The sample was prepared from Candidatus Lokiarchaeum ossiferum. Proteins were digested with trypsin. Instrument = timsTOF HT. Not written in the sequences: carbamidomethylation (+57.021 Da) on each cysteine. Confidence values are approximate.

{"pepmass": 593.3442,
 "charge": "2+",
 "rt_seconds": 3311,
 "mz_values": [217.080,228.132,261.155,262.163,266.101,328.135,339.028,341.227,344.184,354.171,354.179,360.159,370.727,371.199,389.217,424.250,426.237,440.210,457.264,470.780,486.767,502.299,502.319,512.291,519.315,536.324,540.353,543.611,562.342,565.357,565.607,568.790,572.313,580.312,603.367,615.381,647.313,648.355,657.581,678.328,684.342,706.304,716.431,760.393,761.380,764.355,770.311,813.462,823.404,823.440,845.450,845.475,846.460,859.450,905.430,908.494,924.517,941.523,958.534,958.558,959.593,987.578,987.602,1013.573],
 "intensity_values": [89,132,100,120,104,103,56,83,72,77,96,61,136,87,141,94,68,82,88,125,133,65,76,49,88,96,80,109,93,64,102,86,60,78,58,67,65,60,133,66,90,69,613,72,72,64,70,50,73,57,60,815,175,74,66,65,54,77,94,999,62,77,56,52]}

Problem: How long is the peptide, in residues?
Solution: Length: 10 residues.

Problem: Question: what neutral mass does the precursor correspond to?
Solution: First m/z − 1.00728, then × 2: 1184.674 Da.

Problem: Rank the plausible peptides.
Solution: NIIETLLQNK
P(correct): 0.99

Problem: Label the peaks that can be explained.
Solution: 261.16: y2+, 389.22: y3+, 502.30: y4+, 615.38: y5+, 716.43: y6+, 845.48: y7+, 958.56: y8+, 536.32: y9++, 228.13: b2+, 941.52: y8-NH3+, 470.78: y8-H2O++, 344.18: internal IET, 457.26: internal IIET

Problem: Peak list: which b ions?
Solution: b2.

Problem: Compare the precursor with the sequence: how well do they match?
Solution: Error in ppm: -2.2 (calculated m/z 593.3455).